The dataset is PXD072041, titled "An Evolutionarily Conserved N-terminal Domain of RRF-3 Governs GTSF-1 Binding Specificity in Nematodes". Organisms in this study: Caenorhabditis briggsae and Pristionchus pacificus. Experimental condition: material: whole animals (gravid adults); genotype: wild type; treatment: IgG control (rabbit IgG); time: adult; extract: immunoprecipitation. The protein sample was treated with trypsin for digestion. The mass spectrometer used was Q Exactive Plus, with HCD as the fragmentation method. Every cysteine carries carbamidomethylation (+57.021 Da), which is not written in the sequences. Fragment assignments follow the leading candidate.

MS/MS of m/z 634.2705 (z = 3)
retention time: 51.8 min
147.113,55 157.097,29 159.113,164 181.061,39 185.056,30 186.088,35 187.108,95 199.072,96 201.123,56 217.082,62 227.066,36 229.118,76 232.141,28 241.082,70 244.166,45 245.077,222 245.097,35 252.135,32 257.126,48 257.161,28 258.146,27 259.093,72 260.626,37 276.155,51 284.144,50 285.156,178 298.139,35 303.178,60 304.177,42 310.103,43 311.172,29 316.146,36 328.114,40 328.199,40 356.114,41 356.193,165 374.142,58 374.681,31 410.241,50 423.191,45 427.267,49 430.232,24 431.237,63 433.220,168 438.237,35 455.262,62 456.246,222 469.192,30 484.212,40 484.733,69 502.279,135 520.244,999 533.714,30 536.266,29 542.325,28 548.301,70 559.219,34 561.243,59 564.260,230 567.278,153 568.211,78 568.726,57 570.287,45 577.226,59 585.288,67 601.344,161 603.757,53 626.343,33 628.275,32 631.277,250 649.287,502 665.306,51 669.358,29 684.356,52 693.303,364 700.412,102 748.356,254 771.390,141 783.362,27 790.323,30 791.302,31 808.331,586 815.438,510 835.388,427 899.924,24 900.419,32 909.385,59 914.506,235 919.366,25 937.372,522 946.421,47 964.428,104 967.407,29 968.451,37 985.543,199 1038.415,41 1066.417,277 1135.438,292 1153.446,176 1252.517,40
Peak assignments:
mz,ion
147.113,y(1)+ +K
276.155,y(2)+ +E
423.191,y(3)+ +M[Oxidation]
520.244,y(4)+ +P
260.626,y(4)++
649.287,y(5)+ +E
748.356,y(6)+ +V
374.681,y(6)++
835.388,y(7)+ +S
964.428,y(8)+ +E
304.177,b(2)+ +RF
433.220,b(3)+ +E
564.260,b(4)+ +M
693.303,b(5)+ +E
808.331,b(6)+ +D
937.372,b(7)+ +E
469.192,b(7)++
1066.417,b(8)+ +E
533.714,b(8)++
1153.446,b(9)+ +S
577.226,b(9)++
1252.517,b(10)+ +V
258.146,y(2)-H2O+
456.246,y(4)-CH4SO+
585.288,y(5)-CH4SO+
631.277,y(5)-H2O+
684.356,y(6)-CH4SO+
771.390,y(7)-CH4SO+
946.421,y(8)-H2O+
790.323,b(6)-H2O+
791.302,b(6)-NH3+
919.366,b(7)-H2O+
1135.438,b(9)-H2O+
536.266,a(4)+
665.306,a(5)+
1038.415,a(8)+
159.113,internal SV-CO
187.108,internal SV
199.072,internal ES-H2O
201.123,internal VE-CO
217.082,internal ES
227.066,internal ED-H2O
229.118,internal VE
241.082,internal EE-H2O
245.077,internal ED
245.097,internal PM[Oxidation]
259.093,internal EE
Matches: {"RFEMEDEESVEPM[Oxidation]EK": 0.99}
PTMs: oxidation on M13 | Formula: C78H121N19O32S2 | Theoretical neutral mass: 1899.7866 Da | Mass error: +1.6 ppm | Intensity explained: 66% | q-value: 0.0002 | Protein: Uncharacterized protein (WBGene00277695, A0A2A6BJQ7) | Location: 1564-1578 | Neutral mass: 1899.790 Da